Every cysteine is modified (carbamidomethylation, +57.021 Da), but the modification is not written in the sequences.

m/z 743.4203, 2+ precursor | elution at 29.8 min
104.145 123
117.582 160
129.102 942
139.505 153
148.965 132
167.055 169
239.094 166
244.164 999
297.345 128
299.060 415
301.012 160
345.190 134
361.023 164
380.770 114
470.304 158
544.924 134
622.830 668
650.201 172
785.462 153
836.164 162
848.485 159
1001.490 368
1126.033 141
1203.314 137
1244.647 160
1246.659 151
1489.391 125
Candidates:
* KLPAGFSNKGEIPK [60%]
* anything else [40%]
Measured neutral mass: 1484.826 Da
What each peak is: 129.102 is y1-H2O, 244.164 is y2, 622.830 is y12²⁺, 785.462 is y7, 1244.647 is y12

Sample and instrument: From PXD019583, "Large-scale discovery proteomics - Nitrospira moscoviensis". Source organism: Nitrospira moscoviensis. Experimental condition: run type: fraction series; strain: M-1; genome: NZ_CP011801.1; material: cells; medium: NOB mineral salts medium with nitrite; setting: membrane bioreactor, steady state; extract: soluble protein fraction, high pH reversed-phase fractionated; fraction: high pH fraction 6. Cleaved with trypsin. Instrument = Q Exactive.